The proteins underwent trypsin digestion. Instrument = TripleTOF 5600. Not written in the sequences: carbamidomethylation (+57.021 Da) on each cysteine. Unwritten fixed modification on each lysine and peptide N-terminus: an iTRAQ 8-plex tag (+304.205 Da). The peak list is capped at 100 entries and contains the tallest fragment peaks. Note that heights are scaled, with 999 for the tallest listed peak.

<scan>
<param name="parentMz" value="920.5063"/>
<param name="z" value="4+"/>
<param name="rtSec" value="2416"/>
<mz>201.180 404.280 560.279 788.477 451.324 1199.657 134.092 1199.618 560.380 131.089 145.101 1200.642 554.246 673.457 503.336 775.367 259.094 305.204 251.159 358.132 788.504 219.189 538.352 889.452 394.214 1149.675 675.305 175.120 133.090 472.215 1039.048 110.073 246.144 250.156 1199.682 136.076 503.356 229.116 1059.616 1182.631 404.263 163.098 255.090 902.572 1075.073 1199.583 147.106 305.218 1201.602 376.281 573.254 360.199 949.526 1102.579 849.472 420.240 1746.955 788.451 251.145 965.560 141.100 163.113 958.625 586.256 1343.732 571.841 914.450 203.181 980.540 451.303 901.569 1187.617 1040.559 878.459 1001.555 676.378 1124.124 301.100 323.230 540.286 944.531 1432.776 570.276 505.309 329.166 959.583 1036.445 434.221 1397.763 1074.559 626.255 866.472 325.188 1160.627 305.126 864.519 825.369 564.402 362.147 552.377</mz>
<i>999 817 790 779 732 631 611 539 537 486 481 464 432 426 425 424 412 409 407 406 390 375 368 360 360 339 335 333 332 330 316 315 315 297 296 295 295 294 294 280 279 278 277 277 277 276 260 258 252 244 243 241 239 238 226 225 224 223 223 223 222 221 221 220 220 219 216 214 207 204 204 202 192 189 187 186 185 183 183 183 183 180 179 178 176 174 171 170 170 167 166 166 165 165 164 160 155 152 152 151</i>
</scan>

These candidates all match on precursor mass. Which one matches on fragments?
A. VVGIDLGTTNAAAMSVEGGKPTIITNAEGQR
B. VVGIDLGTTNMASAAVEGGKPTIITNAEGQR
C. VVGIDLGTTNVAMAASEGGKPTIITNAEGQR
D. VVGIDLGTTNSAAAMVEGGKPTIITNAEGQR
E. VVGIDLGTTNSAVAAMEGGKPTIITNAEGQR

E - VVGIDLGTTNSAVAAMEGGKPTIITNAEGQR. The number of matched b and y ions is 15 for A, 15 for B, 15 for C, 17 for D and 19 for E.

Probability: 0.99
Annotation: [(175.120, "y1"), (360.199, "y3"), (560.279, "y5"), (775.367, "y7"), (1001.555, "y9"), (1102.579, "y10"), (1199.657, "y11"), (1039.048, "y17(2+)"), (1074.559, "y18(2+)"), (1124.124, "y19(2+)"), (1040.559, "y28(3+)"), (404.280, "b1"), (503.356, "b2"), (560.380, "b3"), (673.457, "b4"), (788.477, "b5"), (901.569, "b6"), (1059.616, "b8"), (1432.776, "b12"), (472.215, "y4-NH3"), (1182.631, "y11-NH3"), (1343.732, "b11-H2O"), (376.281, "a1")]